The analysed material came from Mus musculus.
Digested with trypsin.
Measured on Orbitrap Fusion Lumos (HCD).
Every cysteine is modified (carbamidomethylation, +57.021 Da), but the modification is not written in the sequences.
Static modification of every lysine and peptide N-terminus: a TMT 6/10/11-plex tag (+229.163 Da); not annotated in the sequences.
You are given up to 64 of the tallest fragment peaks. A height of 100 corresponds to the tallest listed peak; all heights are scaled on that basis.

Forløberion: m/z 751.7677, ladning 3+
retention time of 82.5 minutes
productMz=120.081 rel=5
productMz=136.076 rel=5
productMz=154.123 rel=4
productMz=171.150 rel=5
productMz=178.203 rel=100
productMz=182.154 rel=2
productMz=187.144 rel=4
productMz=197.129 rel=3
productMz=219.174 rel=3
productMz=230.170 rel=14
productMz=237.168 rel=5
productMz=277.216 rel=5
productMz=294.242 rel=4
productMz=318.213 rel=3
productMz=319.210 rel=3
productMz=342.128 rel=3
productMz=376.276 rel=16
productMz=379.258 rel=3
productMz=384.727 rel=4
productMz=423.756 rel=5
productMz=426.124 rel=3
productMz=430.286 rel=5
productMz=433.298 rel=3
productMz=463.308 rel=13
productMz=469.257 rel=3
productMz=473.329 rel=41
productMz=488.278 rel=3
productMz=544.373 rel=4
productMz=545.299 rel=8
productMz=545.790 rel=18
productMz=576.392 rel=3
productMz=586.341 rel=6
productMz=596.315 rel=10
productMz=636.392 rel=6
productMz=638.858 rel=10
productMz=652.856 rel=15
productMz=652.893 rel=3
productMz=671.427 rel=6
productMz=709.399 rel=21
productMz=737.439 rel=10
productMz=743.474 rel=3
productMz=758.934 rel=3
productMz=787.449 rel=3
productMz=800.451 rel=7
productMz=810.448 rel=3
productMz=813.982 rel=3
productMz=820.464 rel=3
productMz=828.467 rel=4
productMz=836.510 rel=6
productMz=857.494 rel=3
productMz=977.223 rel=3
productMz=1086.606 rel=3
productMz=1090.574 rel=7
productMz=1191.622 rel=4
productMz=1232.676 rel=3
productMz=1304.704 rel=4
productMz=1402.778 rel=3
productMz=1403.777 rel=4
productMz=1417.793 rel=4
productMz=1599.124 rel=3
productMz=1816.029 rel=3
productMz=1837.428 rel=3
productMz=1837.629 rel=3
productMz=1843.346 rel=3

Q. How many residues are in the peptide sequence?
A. The peptide is 15 residues long.

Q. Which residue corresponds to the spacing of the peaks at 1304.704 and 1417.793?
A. The peaks are 113.089 apart, matching leucine or isoleucine (L/I) with residue mass 113.084.

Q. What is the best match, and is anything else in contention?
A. FVVRDEDTIIVTYPK
Est. probability: 99%

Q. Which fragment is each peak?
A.
m/z 120.081: Imm-F
m/z 136.076: Imm-Y
m/z 230.170: intact tag
m/z 237.168: y2 2+
m/z 376.276: y1
m/z 423.756: b5 2+
m/z 473.329: y2
m/z 488.278: b6 2+
m/z 545.790: b7 2+
m/z 596.315: b8 2+
m/z 636.392: y3
m/z 652.856: b9 2+
m/z 709.399: b10 2+
m/z 737.439: y4
m/z 758.934: b11 2+
m/z 800.451: b12-H2O 2+
m/z 836.510: y5
m/z 1090.574: b7
m/z 1191.622: b8
m/z 1304.704: b9
m/z 1417.793: b10

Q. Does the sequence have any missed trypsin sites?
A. Count: 1. Location: after R4.

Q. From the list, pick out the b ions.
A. b5, b6, b7, b8, b9, b10 and b11.

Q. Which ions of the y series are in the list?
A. y1, y2, y3, y4 and y5.

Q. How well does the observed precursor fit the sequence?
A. The mass error is -0.4 ppm, as the calculated m/z is 751.7680.